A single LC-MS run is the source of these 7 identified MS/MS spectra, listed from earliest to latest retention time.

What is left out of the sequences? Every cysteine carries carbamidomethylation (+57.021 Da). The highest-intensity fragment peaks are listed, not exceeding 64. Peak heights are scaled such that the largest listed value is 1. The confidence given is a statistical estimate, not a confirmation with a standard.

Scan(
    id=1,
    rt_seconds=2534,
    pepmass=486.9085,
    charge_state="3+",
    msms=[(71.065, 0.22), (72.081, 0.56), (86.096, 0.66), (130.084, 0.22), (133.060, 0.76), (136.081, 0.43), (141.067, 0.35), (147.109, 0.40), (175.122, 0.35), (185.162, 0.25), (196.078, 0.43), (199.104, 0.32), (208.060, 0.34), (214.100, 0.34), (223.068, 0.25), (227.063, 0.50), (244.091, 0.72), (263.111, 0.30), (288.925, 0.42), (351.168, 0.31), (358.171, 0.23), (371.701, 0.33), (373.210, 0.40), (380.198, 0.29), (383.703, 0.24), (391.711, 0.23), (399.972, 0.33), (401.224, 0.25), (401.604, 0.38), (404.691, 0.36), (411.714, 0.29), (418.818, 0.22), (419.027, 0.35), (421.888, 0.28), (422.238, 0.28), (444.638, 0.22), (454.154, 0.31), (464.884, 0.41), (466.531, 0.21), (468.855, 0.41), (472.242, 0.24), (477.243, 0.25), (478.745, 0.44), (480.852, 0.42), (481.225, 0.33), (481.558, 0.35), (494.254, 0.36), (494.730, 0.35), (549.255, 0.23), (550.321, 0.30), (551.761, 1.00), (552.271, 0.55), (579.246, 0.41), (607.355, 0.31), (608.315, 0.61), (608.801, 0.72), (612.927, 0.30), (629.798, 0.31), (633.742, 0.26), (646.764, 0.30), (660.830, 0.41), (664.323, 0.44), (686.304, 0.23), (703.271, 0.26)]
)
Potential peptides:
* DQLDADGHGVYIR [very strong, 99%]
Molecular formula: C62H95N19O22; Taxon: Haloferax mediterranei; Order taken from the database: D1-Q2, A5-D6, G7-H8, G9-I12
Explained peaks: 551.761 = y10++ | 244.091 = b2 | 86.096 = L/I immonium | 608.315 = y11++ | 72.081 = V immonium | 227.063 = b2-NH3 | 494.254 = y9++ | 175.122 = y1 | 481.558 = precursor-NH3+++ isotope | 481.225 = precursor-NH3+++ | 607.355 = y5 | 401.224 = y7++

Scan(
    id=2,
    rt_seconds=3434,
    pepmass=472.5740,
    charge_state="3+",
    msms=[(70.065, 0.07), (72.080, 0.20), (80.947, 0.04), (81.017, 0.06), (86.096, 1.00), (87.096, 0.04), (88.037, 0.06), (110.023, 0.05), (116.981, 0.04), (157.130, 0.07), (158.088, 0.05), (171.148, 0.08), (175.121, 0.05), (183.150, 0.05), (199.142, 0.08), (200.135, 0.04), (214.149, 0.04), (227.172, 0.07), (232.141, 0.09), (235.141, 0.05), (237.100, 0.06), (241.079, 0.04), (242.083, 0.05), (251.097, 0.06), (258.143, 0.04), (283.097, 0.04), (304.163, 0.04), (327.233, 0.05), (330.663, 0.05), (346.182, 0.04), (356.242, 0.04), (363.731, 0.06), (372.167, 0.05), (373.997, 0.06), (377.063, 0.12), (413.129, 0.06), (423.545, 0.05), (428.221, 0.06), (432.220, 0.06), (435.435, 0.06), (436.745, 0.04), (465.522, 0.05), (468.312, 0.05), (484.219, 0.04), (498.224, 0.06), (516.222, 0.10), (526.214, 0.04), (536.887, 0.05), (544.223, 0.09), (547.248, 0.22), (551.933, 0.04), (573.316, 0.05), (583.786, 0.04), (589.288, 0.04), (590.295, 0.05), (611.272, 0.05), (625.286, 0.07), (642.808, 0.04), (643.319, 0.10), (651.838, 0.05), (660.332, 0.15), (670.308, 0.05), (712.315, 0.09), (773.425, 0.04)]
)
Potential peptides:
* EEDGIVLIDQER [very strong, 99%]
Molecular formula: C59H98N16O24; Taxon: Haloferax mediterranei; Order taken from the database: E1-I5
Explained peaks: 86.096 = L/I immonium | 547.248 = y4 | 72.080 = V immonium | 660.332 = y5 | 544.223 = b5 | 625.286 = b6-H2O | 413.129 = b4-H2O | 432.220 = y3 | 330.663 = y5++ | 175.121 = y1 | 773.425 = y6 | 241.079 = b2-H2O | 436.745 = y7++ | 526.214 = b5-H2O | 304.163 = y2

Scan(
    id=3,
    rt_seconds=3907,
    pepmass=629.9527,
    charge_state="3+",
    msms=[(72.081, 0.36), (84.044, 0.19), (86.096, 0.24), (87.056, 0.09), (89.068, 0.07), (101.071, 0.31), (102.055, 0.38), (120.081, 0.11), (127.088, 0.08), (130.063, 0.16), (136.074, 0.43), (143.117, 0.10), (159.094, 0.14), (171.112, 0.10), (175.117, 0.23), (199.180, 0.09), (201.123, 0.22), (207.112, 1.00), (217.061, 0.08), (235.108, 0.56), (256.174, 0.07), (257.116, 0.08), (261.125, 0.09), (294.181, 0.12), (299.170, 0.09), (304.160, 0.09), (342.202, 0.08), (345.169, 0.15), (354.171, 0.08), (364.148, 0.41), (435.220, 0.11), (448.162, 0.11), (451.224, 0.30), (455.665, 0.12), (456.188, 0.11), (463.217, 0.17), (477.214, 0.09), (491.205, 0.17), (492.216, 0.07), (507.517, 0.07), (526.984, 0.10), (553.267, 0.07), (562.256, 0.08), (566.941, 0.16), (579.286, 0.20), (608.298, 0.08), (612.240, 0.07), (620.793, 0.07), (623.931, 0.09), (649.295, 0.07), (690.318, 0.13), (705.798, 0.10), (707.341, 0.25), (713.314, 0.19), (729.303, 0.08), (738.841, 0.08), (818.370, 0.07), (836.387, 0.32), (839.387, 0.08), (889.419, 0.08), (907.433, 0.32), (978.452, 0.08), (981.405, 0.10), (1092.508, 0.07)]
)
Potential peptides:
* AYEVWM[Oxidation]NAAEQQFER [very strong, 99%]
Molecular formula: C83H118N22O27S; Taxon: Haloferax mediterranei; Order taken from the database: A1-Y2
Explained peaks: 207.112 = a2 | 235.108 = b2 | 136.074 = Y immonium | 364.148 = b3 | 102.055 = E immonium | 72.081 = V immonium | 907.433 = y7 | 836.387 = y6 | 101.071 = Q immonium | 451.224 = y3 | 707.341 = y5 | 175.117 = y1 | 579.286 = y4 | 84.044 = E-H2O immonium | 713.314 = y11++ | 463.217 = b4 | 345.169 = y5-H2O++ | 159.094 = W immonium | 690.318 = y5-NH3 | 120.081 = F immonium | 435.220 = a4 | 448.162 = internal WM[Oxidation]N | 981.405 = b8 | 304.160 = y2 | 87.056 = N immonium | 978.452 = y8 | 889.419 = y7-H2O | 562.256 = y4-NH3 | 354.171 = y5++ | 818.370 = y6-H2O | 649.295 = b5 | 1092.508 = y9

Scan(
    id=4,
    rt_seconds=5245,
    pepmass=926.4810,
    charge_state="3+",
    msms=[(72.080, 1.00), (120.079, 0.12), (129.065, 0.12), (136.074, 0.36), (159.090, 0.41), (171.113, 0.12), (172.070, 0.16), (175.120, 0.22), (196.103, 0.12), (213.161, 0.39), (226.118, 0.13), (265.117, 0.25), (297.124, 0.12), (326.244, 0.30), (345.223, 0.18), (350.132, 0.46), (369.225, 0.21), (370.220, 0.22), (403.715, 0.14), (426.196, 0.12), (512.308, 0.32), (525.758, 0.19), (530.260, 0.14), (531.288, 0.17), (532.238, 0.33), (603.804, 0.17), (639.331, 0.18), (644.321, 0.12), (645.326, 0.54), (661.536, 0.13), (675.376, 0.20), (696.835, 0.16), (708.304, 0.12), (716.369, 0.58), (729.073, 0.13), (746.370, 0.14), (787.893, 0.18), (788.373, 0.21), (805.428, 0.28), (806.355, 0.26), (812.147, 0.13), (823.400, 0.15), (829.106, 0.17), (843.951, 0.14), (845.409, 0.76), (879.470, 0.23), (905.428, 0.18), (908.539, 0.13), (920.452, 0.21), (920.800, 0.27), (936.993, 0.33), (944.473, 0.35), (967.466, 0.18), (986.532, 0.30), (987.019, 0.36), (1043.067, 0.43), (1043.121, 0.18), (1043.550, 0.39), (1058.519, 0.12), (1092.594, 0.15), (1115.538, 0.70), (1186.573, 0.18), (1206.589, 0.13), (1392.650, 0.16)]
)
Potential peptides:
* EYWDVLVDAGVKPGVVNMPTTHPPR [strong, 85%]
* none of these [very weak, 15%]
Molecular formula: C126H193N33O36S; Taxon: Haloferax mediterranei; Order taken from the database: E1-Y2, W3-D4, G10-V16, N17-M18, P19-H22
Explained peaks: 72.080 = V immonium | 1043.067 = y20++ | 159.090 = W immonium | 136.074 = Y immonium | 936.993 = y18++ | 986.532 = y19++ | 805.428 = y7 | 920.800 = precursor-NH3+++ | 265.117 = a2 | 879.470 = y17++ | 175.120 = y1 | 920.452 = precursor-H2O+++ | 788.373 = b6-H2O | 369.225 = y3 | 525.758 = y9++ | 905.428 = b7 | 829.106 = y23+++ | 1092.594 = y21++ | 843.951 = y16++

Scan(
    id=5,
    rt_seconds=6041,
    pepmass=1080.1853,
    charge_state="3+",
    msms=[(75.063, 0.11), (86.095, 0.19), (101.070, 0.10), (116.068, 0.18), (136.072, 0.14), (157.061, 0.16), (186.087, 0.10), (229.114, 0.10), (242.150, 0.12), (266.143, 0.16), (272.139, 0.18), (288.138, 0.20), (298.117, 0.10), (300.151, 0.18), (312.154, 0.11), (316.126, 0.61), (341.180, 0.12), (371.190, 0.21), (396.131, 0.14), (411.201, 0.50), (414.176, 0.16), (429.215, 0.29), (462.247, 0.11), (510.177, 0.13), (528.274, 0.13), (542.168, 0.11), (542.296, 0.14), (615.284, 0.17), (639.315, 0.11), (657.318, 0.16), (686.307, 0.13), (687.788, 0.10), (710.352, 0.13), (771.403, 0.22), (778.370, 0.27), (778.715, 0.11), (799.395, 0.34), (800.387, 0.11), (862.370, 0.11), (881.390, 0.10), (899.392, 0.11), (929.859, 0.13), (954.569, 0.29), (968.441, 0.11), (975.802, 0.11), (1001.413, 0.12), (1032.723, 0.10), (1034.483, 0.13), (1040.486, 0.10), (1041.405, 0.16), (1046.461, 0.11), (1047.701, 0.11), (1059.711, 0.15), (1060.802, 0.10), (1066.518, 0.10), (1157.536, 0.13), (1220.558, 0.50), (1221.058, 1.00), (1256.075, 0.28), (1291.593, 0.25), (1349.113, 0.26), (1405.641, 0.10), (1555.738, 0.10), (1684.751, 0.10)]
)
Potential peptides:
* EWLLDAAPEEADGEEDYDHVPGLLLQASR [strong, 90%]
Molecular formula: C142H212N36O51; Taxon: Haloferax mediterranei; Order taken from the database: E1-W2, P8-V20, P21-R29
Explained peaks: 1221.058 = y22++ isotope | 316.126 = b2 | 411.201 = b3-H2O | 1220.558 = y22++ | 799.395 = b7 | 954.569 = y9 | 429.215 = b3 | 1256.075 = y23++ | 1349.113 = y25++ | 1291.593 = y24++ | 771.403 = a7 | 371.190 = internal LDAA | 86.095 = L/I immonium | 300.151 = internal LDA | 657.318 = b5 | 542.296 = b4 | 1034.483 = y19-NH3++ | 710.352 = b6-H2O | 528.274 = internal WLLD | 639.315 = b5-H2O | 298.117 = b2-H2O | 1405.641 = y26++ | 101.070 = Q immonium

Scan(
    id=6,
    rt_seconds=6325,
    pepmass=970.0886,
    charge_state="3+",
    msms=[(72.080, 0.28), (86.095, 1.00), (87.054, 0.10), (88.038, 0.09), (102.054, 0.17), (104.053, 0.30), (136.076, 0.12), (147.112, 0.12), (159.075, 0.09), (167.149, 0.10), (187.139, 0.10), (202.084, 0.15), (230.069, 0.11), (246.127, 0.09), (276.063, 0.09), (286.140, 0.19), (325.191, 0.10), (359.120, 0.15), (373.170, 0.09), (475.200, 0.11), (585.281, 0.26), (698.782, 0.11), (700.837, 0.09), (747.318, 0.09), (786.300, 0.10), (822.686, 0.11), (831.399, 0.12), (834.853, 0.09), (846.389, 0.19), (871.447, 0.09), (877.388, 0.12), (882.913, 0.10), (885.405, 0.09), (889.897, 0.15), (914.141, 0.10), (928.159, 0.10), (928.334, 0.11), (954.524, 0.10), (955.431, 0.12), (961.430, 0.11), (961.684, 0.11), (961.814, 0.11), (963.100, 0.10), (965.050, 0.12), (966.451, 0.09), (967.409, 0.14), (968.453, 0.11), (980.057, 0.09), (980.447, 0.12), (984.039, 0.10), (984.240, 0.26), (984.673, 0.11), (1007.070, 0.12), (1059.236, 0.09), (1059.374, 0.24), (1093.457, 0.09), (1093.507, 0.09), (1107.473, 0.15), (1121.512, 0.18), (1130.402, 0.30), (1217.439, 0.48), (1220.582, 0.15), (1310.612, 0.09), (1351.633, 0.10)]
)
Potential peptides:
* VGEEGLYEMLVEDNISAMDDCDFEK [strong, 90%]
Molecular formula: C122H186N28O48S3; Taxon: Haloferax mediterranei; Order taken from the database: V1-E3, E4-L6, Y7-E8, M9-L10, E12-I15, D19-E24
Explained peaks: 86.095 = L/I immonium | 1217.439 = y10 | 1130.402 = y9 | 104.053 = M immonium | 72.080 = V immonium | 585.281 = b6 | 1059.374 = y8 | 286.140 = b3 | 1121.512 = b10 | 102.054 = E immonium | 359.120 = internal EDN | 1220.582 = b11 | 877.388 = b8 | 147.112 = y1 | 136.076 = Y immonium | 928.334 = y7 | 87.054 = N immonium | 276.063 = internal DC | 159.075 = internal SA | 88.038 = D immonium

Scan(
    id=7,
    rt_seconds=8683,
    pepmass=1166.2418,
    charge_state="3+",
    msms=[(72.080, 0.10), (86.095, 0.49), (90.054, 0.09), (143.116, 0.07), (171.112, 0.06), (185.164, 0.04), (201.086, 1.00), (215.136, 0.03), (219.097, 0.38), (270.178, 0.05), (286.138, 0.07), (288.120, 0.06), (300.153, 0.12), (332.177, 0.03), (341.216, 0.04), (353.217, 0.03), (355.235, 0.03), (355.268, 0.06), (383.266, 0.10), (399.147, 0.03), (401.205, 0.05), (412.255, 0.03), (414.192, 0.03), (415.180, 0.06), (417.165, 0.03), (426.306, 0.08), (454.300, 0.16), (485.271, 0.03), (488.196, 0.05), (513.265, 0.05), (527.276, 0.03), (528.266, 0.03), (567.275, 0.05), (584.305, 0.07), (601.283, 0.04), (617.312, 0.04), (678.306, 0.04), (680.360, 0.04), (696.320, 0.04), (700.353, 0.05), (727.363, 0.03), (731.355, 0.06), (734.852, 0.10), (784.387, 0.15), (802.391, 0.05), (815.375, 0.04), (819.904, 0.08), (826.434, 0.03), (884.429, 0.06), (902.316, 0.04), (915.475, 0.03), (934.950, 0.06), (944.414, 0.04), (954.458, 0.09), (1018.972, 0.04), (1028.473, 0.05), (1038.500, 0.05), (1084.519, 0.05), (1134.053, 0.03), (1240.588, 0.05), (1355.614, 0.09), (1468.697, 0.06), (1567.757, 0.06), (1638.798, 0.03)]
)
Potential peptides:
* LVGIAPDNEEMADIVAETGELVDEALANLDGIEA [strong, 90%]
Molecular formula: C149H242N36O58S; Taxon: Haloferax mediterranei; Order taken from the database: L1-G3, P6-E10, M11-A12, E17-A25, L29-G31
Explained peaks: 201.086 = y2-H2O | 86.095 = L/I immonium | 219.097 = y2 | 454.300 = b5 | 784.387 = y8-H2O | 300.153 = internal ADI | 72.080 = V immonium | 383.266 = b4 | 1355.614 = b13 | 90.054 = y1 | 426.306 = a5 | 143.116 = internal GI-CO | 286.138 = internal LDG | 171.112 = internal GI | 731.355 = y7 | 355.268 = a4 | 415.180 = internal VDEA | 288.120 = internal ETG | 1567.757 = b15 | 1468.697 = b14 | 802.391 = y8 | 401.205 = internal VAET | 1240.588 = b12 | 1038.500 = b10 | 270.178 = b3 | 185.164 = a2 | 617.312 = y6 | 341.216 = internal VGIA | 1638.798 = b16 | 332.177 = y3 | 915.475 = y9 | 412.255 = internal LANL

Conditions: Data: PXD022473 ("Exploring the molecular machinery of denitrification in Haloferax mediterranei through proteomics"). The sample was prepared from Haloferax mediterranei ATCC 33500. Sample conditions: strain: R-4 (ATCC 33500); material: membrane fraction (detergent micelles); genotype: wild type; treatment: anaerobic with 50 mM nitrate (denitrifying); time: 6 days anaerobic incubation; medium: 20% salt water with 0.5% yeast extract; extract: Triton X-100 solubilised membrane proteins; method: reversed-phase peptide LC, positive ESI QTOF, Auto MS/MS. The peptides come from proteins digested with trypsin. Precursors were fragmented using CID.